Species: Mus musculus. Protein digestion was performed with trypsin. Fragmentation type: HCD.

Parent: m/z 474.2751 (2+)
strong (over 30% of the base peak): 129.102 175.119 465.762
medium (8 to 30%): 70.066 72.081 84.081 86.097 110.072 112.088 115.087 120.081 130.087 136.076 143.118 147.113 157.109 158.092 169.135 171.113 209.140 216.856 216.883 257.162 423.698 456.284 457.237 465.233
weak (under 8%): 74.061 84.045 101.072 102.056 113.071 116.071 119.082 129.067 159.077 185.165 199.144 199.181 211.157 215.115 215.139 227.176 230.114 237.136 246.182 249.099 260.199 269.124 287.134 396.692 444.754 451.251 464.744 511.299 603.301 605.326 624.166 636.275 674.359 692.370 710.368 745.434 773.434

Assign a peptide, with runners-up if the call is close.
1. RVSPAYVR (0.90)

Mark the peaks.
m/z 70.066: imm(P)
m/z 72.081: imm(V)
m/z 112.088: imm(R-NH3)
m/z 136.076: imm(Y)
m/z 157.109: y1-H2O
m/z 158.092: y1-NH3
m/z 175.119: y1
m/z 257.162: y2-NH3
m/z 465.762: parent-NH3 2+
m/z 511.299: b5
m/z 674.359: b6
m/z 692.370: y6
m/z 745.434: a7
m/z 773.434: b7

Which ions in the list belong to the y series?
y1 and y6.

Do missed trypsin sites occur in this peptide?
No cut occurred after R1, so the count is 1.

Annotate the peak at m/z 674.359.
The peak at m/z 674.359 is the ion b6, which here means the first 6 residues (RVSPAY), charge 1+.